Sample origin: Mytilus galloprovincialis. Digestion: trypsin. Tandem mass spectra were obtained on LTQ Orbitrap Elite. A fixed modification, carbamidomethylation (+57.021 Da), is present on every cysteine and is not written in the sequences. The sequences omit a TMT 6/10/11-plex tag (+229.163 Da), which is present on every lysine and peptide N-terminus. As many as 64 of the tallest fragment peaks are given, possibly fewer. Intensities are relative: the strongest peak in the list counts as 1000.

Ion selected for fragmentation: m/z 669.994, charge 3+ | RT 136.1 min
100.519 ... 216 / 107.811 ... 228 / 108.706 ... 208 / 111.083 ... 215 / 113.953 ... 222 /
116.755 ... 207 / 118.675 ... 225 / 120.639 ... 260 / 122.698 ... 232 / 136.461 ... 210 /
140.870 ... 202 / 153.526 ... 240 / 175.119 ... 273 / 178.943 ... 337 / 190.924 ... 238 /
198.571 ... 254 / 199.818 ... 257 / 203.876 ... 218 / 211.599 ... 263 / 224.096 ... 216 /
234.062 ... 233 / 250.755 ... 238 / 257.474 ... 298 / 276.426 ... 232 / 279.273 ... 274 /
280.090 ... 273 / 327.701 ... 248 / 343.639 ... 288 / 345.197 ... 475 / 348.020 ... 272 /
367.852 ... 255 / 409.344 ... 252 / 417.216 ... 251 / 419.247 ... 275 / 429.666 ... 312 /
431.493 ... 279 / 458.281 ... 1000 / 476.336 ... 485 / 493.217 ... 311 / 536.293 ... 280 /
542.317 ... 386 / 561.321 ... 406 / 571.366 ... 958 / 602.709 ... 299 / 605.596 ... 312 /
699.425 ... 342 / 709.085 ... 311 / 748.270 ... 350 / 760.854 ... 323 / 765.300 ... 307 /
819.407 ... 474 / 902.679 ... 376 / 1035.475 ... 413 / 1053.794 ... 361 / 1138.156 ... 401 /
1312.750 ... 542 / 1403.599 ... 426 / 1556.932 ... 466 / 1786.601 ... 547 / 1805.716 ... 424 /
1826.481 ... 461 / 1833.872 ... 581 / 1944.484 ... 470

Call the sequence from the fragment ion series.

Neutral precursor mass: 2006.960 Da, from m/z 669.994 at charge 3+.

Series: y; read from: C-terminus; start: water plus a proton (19.018):
y1 175.119: +156.101 = R
y3 419.247: +244.128 = a gap that could be F + P, or L/I + M
y5 561.321: +142.074 = maybe A + A
y7 819.407: +258.086 = maybe E + E
y9 1035.475: +216.068 = a gap that could be D + T, or E + S
Mass difference, last y ion to MH+: 972.49 = a gap (residues unknown)

b series (read from the N-terminus; start 1.007, a proton):
b1 345.197: +344.190 = D with the terminal +229.16
b2 458.281: +113.084 = L/I
b3 571.366: +113.085 = L/I
b4 699.425: +128.059 = Q
b? 1833.872: +1134.447 = a gap (residues unknown)
Last b ion to whole peptide (MH+, less water): 156.08 = R

Across the two ladders, b 699.425 to the complement of y 1035.475: 274.07 = a gap that could be C(+57.02) + N

Putting the steps together: DLLQ[274.07][216.068][258.086][142.074][244.128]R. This is not a full sequence. L = Leu or Ile.

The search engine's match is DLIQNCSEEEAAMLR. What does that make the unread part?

274.07 = NC(+57.02) (calculated 274.074)
216.068 = SE (calculated 216.075)
258.086 = EE (calculated 258.085)
142.074 = AA (calculated 142.074)
244.128 = ML (calculated 244.125)
Whole peptide: calculated 2006.960 Da, measured 2006.960.

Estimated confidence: confident
Fragment assignments:
* 175.119 = y1
* 345.197 = b1
* 419.247 = y3
* 458.281 = b2
* 561.321 = y5
* 571.366 = b3
* 699.425 = b4
* 819.407 = y7
* 1035.475 = y9
* 1833.872 = b14